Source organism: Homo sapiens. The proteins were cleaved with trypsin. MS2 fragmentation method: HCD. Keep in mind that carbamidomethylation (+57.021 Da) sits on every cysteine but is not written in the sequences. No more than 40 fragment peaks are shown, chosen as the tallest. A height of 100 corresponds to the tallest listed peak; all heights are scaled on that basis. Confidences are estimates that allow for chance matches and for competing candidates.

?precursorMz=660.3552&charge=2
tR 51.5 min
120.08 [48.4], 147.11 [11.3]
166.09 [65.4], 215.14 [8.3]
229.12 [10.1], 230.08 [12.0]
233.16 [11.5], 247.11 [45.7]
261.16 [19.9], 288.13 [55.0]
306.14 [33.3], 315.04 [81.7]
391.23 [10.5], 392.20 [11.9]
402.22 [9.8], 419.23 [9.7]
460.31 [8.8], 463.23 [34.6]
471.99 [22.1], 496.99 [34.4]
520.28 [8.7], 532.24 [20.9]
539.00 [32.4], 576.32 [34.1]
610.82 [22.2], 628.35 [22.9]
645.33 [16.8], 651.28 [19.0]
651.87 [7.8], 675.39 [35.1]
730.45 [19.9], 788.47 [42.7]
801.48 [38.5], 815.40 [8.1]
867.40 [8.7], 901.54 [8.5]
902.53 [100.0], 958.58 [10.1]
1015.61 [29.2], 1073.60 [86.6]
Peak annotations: 147.11 -> y1, 261.16 -> y2, 392.20 -> y3, 463.23 -> y4, 576.32 -> y5, 675.39 -> y6, 788.47 -> y7, 901.54 -> y8, 958.58 -> y9, 1073.60 -> y10, 610.82 -> y11^2, 247.11 -> b2, 532.24 -> b5, 645.33 -> b6, 628.35 -> prec-CH4SO^2
Hits:
* VM(ox)DGLLVIAMNK (prob. 99%)
Formula: C57H102N14O17S2 | Error: -2.3 ppm | Explained intensity: 38% | Protein: Exosome complex component RRP45 (EXOSC9, Q06265) | Order not shown by the fragments: none